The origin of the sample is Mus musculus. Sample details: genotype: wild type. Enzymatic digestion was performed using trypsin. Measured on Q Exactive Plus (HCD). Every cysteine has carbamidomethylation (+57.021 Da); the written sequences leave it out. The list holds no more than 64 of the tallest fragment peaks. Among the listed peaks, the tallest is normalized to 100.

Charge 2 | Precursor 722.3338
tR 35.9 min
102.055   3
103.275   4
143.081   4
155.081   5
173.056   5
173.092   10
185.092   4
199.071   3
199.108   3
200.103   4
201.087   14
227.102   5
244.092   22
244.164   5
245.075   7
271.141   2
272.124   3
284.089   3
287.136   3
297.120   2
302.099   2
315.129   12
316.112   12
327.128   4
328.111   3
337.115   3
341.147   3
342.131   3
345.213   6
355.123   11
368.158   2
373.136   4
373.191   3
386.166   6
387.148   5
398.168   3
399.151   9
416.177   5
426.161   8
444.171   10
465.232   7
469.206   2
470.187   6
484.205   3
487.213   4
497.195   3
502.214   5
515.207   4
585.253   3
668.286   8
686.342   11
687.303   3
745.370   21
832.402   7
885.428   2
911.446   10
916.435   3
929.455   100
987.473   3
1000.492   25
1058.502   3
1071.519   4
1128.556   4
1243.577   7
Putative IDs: {"AEDGAAPSPSSETPK": 0.99}
Calculated mass: 1442.6525 Da; Error: +0.4 ppm; Share of listed intensity explained: 75%; Bond coverage: 9 of 14; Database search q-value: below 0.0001; From protein: Myristoylated alanine-rich C-kinase substrate (Marcks, P26645); Species: Mus musculus; Precursor neutral mass: 1442.653 Da; Residues the ladder does not order: A1-E2, P9-E12, P14-K15
Labelled peaks:
mz,ion
102.055,immonium E
143.081,AA internal
173.056,DG internal
173.092,a2+
185.092,PS internal
199.108,TP internal
200.103,GAA internal
201.087,b2+
244.092,DGA internal
244.164,y2+
272.124,SPS internal
284.089,EDG-H2O internal
302.099,EDG internal
315.129,DGAA internal
316.112,b3+
345.213,y3+
355.123,b4-H2O+
373.136,b4+
373.191,y7++
416.177,a5+
426.161,b5-H2O+
444.171,b5+
465.232,y9++
487.213,a6+
497.195,b6-H2O+
502.214,PSSET internal
515.207,b6+
585.253,PSPSSE internal
745.370,y7+
832.402,y8+
911.446,y9-H2O+
929.455,y9+
1000.492,y10+
1128.556,y12+
1243.577,y13+
Likely co-fragmented peptide: DEAAAATEPGAGAADK (2+), giving b2+ 245.075, b4+ 387.148, y8+ 686.342, y10+ 916.435, y11+ 987.473, y12+ 1058.502